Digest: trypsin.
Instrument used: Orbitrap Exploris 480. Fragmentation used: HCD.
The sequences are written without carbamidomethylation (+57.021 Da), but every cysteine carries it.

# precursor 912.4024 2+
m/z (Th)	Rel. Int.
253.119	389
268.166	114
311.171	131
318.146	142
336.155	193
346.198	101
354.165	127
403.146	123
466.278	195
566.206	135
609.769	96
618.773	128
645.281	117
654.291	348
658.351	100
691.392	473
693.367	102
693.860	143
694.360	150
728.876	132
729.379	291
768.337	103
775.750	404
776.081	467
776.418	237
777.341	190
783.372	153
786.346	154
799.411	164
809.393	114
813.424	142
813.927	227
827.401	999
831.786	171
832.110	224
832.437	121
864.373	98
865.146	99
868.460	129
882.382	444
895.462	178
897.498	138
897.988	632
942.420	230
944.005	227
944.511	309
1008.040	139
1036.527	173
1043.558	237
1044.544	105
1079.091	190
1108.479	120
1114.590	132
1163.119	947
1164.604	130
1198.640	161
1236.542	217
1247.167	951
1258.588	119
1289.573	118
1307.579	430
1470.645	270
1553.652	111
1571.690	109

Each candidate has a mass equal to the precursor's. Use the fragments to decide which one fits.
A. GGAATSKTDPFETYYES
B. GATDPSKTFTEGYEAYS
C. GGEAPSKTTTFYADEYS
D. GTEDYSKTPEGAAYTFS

It is D, GTEDYSKTPEGAAYTFS.

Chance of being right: 99%
Matched peaks: y2 (253.119), y3-H2O (336.155), y3 (354.165), b4 (403.146), b5 (566.206), b12-H2O²⁺ (609.769), b12²⁺ (618.773), b13-H2O²⁺ (645.281), b13²⁺ (654.291), b15-H2O²⁺ (777.341), b15²⁺ (786.346), b8-H2O (864.373), b8 (882.382), y9 (942.420), b10 (1108.479), b12 (1236.542), y12 (1258.588), b13-H2O (1289.573), b13 (1307.579), b14 (1470.645), b15 (1571.690)